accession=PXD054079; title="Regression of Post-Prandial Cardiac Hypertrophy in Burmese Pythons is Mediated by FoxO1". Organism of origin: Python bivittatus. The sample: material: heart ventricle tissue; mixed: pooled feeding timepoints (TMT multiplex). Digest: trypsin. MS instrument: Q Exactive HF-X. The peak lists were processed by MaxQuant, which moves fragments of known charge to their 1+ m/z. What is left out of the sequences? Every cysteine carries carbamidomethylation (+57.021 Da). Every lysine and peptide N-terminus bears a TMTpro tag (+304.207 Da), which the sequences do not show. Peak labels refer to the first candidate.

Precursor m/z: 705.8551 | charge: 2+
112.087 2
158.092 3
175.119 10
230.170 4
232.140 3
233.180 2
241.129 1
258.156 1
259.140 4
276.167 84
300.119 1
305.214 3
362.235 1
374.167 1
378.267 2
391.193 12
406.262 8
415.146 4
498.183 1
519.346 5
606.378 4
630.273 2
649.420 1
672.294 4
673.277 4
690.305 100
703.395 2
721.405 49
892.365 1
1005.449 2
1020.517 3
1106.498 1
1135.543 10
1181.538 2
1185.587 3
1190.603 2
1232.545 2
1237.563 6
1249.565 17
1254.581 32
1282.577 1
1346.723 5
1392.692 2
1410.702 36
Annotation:
175.119 y1 +R
276.167 y2 +T
391.193 y3 +D
690.305 y6 +PSD
892.365 y8 +SD
1005.449 y9 +L
406.262 b1 +T
519.346 b2 +L
606.378 b3 +S
721.405 b4 +D
1020.517 b7 +PSD
1135.543 b8 +D
158.092 y1-NH3
258.156 y2-H2O
259.140 y2-NH3
374.167 y3-NH3
672.294 y6-H2O
673.277 y6-NH3
703.395 b4-H2O
378.267 a1
1410.702 p
300.119 SDP internal
415.146 DPSD internal
112.087 imm(R-NH3)
305.214 cleaved tag
Interpretation: TLSDPSDDTR
Conf.: 99%
Elemental formula: C51[13C]7H96N14[15N]2O24
Share of listed intensity explained: 80%
Bond coverage: 7 of 9
Protein's organism: Python bivittatus
Precursor neutral mass: 1409.696 Da
Order not fixed by the main ion series: P5-D7